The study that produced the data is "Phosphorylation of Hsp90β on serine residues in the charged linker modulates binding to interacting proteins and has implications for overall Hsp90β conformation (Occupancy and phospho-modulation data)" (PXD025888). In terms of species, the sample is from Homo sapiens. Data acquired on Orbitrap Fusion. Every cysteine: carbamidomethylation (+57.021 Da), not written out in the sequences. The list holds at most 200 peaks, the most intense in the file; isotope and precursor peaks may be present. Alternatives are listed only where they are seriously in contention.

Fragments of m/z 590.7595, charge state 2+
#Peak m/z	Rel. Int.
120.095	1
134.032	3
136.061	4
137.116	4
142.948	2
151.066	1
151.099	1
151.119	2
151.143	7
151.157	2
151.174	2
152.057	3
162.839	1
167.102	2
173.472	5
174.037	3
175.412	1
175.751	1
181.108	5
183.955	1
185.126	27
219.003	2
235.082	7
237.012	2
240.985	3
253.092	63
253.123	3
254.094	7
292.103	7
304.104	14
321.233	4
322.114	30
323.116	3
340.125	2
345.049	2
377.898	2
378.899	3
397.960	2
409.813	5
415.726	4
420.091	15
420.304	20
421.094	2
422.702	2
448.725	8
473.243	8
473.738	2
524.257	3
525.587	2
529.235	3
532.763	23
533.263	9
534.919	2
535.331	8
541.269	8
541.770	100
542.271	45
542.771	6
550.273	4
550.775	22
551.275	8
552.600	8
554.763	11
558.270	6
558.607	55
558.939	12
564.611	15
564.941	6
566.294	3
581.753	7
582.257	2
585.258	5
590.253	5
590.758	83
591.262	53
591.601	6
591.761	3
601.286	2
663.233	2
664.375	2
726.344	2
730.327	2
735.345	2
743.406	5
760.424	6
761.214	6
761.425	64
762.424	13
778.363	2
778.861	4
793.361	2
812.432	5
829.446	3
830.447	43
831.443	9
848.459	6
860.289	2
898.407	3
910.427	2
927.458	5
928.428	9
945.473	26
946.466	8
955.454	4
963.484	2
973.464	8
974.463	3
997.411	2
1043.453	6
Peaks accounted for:
- 185.13: y1 +R[+10.0083]
- 321.23: y2 +K[+8.0142]
- 420.30: y3 +V
- 535.33: y4 +D
- 664.38: y5 +E
- 761.43: y6 +P
- 928.43: y7 +S[+79.9663]
- 1043.45: y8 +D
- 253.09: b2 +HD
- 420.09: b3 +S[+79.9663]
- 761.21: b6 +PED
- 860.29: b7 +V
- 830.45: y7-H3PO4
- 415.73: y7-H3PO4++
- 945.47: y8-H3PO4
- 473.24: y8-H3PO4++
- 235.08: b2-H2O
- 322.11: b3-H3PO4
- 663.23: b6-H3PO4
- 898.41: b8-H3PO4
- 541.77: p-H3PO4++
- 581.75: p-H2O++
- 590.76: p++
- 254.09: b2 isotope
- 323.12: b3-H3PO4 isotope
- 421.09: b3 isotope
- 473.74: y8-H3PO4++ isotope
- 542.27: p-H3PO4++ isotope
- 542.77: p-H3PO4++ 2nd isotope
- 582.26: p-H2O++ isotope
- 591.26: p++ isotope
- 591.76: p++ 2nd isotope
- 762.42: y6 isotope
- 831.44: y7-H3PO4 isotope
- 946.47: y8-H3PO4 isotope
Suggested sequence: HDS[+79.9663]PEDVK[+8.0142]R[+10.0083] (0.99)
Monoisotopic mass: 1179.5040 Da
Error: +0.3 ppm
Matched intensity: 64%
Taxon: Homo sapiens